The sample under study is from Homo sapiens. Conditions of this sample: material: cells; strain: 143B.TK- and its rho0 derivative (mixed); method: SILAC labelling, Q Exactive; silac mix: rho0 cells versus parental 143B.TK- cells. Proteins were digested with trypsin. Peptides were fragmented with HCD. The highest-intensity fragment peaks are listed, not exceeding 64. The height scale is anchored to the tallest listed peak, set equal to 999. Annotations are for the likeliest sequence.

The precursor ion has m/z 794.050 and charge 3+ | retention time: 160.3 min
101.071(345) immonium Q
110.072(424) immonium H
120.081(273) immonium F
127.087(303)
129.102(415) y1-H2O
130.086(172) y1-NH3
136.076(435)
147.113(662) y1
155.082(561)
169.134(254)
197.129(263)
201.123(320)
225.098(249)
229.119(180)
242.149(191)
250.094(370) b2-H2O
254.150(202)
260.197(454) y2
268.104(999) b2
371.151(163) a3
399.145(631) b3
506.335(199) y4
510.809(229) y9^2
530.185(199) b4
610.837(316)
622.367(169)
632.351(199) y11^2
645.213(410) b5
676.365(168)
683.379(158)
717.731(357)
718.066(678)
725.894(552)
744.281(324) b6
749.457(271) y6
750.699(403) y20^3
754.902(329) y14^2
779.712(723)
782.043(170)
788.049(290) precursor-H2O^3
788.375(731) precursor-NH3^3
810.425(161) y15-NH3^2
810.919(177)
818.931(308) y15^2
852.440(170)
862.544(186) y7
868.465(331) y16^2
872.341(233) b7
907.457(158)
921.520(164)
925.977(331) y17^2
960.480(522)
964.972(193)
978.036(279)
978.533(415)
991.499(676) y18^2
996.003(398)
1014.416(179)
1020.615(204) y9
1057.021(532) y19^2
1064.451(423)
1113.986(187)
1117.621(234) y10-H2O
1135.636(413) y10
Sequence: (+43.01)-SHMMDVQGSTQDSAIKDFVLK
Posterior probability: 99%
Modified residues: carbamylation on the N-terminus
Formula: C100H162N28O35S2
Intensity explained: 56%
Protein match: Protein disulfide-isomerase A4 (PDIA4, P13667)
Species: Homo sapiens
Stretches of unproven order: G8-T10, S13-A14, K16-D17, F18-V19